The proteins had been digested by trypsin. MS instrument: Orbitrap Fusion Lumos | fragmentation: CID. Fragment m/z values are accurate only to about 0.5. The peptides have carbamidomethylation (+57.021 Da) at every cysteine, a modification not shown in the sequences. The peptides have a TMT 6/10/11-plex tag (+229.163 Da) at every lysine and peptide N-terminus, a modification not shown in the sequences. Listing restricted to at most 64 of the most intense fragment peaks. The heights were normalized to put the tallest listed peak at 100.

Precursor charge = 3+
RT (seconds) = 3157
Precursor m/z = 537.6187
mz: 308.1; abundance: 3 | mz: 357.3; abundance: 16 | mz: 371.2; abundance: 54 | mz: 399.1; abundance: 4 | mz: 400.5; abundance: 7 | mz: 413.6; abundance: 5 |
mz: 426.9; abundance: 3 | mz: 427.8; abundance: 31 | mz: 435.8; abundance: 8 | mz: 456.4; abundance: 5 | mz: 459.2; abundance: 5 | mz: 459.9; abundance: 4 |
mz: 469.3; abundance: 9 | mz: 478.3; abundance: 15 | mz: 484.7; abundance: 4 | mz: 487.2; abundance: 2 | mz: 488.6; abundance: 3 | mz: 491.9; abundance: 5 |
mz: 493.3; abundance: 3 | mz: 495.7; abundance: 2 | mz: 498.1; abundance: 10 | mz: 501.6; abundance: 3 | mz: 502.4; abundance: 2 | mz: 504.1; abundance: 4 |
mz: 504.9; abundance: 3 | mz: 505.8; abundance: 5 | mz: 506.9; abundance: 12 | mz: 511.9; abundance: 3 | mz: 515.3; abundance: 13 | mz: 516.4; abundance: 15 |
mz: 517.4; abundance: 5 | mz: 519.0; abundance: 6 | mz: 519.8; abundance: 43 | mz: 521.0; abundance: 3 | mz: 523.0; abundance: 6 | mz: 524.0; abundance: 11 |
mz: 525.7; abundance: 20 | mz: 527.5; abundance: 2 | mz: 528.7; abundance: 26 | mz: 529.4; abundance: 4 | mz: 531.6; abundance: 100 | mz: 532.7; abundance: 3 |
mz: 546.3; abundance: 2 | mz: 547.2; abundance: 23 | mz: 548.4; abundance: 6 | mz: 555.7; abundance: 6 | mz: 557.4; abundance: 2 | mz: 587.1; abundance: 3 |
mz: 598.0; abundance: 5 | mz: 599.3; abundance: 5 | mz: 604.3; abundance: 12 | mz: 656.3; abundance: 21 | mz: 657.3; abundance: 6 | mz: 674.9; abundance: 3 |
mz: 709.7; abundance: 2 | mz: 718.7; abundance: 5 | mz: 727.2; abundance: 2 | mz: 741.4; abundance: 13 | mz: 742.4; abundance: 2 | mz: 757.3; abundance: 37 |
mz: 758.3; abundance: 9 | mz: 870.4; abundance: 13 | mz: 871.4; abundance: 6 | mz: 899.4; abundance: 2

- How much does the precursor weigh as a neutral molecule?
  Result 1609.834 Da; calc: (m/z − 1.00728) × 3.

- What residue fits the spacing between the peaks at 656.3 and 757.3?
  Gap 101.0: threonine (T), residue mass 101.0.

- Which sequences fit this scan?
  TTDGHLTGTVHSR
P(correct): 0.99

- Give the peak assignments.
  precursor-H2O^3 = 531.6 | b5^2 = 371.2 | y7 = 757.3 | b6^2 or y12^3 = 427.8 | b3 = 547.2 | y6 = 656.3 | b7^2 = 478.3 | y8 = 870.4 | b5 = 741.4 | b8^2 = 506.9 | b4 = 604.3 | b7-H2O^2 = 469.3 | y7 M+1 = 758.3 | y8^2 = 435.8 | y6 M+1 = 657.3 | y8 M+1 = 871.4 | y5 = 599.3 | y3 = 399.1 | b5 M+1 = 742.4

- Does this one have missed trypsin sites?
  It has none.